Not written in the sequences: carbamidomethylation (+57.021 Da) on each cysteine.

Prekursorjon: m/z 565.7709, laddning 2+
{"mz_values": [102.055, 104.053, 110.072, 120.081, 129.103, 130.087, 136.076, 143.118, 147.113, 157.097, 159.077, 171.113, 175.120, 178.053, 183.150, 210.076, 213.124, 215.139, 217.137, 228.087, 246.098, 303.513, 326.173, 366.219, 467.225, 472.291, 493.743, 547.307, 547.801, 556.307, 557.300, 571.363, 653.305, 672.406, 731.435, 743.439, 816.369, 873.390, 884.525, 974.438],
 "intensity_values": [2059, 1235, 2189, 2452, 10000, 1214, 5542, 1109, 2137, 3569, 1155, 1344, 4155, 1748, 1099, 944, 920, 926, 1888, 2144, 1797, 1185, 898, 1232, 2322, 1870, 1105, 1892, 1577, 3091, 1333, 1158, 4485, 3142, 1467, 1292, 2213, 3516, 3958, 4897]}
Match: GVTGYWYER (99%)
Modified residues: none
Mass error: +7.1 ppm
Matched intensity: 48%
Bonds covered: 6 of 8
Protein match: Glycoside hydrolase family 88 protein (KB449_03975, A0ABT6TC01)
Protein positions: 367-375
Residues whose order the peaks leave open: G1-V2, Y7-E8
Fragment matches:
102.055 → imm(E)
129.103 → a2
136.076 → imm(Y)
157.097 → b2
159.077 → int. TG
175.120 → y1
467.225 → y3
653.305 → y4
816.369 → y5
873.390 → y6
974.438 → y7

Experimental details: Sample source (organism): Cohnella sp. Sample details: strain: 56 VKM B-36720; genome: JAZDQE000000000; material: culture supernatant (secretome); extract: in-gel tryptic digest. Proteins were cut into peptides with trypsin. The measurements used Q Exactive HF as the mass spectrometer and HCD for fragmentation.